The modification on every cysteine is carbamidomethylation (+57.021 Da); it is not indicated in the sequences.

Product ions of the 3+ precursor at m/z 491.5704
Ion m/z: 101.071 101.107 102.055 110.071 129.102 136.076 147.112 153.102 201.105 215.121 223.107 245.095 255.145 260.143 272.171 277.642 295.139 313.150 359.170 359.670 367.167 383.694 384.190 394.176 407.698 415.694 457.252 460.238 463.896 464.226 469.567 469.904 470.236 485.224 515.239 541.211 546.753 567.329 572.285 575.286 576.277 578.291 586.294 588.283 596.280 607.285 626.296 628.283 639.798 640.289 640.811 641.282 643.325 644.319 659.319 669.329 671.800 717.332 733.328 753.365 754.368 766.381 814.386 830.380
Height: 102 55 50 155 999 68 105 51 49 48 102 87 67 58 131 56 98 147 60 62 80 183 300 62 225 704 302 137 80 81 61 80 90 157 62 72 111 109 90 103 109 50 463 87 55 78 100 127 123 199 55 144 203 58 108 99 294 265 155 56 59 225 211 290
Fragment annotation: imm(Q) (101.071); a1 (101.107); imm(E) (102.055); y2-NH3 (255.145); b2 (260.143); y2 (272.171); b5-H2O²⁺ (277.642); internal PSQ-H2O (295.139); internal PSQ (313.150); y6²⁺ (367.167); y7-CH4SO²⁺ (383.694); internal PSQA (384.190); y7²⁺ (415.694); y4 (457.252); precursor-CH4SO³⁺ (470.236); y9²⁺ (515.239); b5 (572.285); y11-CH4SO²⁺ (575.286); y5 (586.294); y11²⁺ (607.285); b6-NH3 (626.296); b12-NH3²⁺ (641.282); b6 (643.325); y6-CH4SO (669.329); y6 (733.328); y7-CH4SO (766.381); y7 (830.380)
Interpretation: KMPSQAPM(ox)EGQPR, confident
PTMs: oxidation on M8; Chemical formula: C60H101N19O20S2; Cleavages seen: 8 of 12; Measured neutral mass: 1471.689 Da; Residues whose order the peaks leave open: K1-M2, P3-S4, G10-Q11, P12-R13
Apparently also in the isolation window: KSYGGSHIVM(ox)SCK, 3+, precursor 490.57. Ions: y1 (147.112); y3 (394.176); y4 (541.211); b7 (717.332); y6 (753.365)

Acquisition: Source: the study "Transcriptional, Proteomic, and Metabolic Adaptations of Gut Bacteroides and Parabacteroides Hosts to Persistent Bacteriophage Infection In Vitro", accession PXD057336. The sample was digested using trypsin. Fragment spectra were generated by HCD and measured on Orbitrap Exploris 480.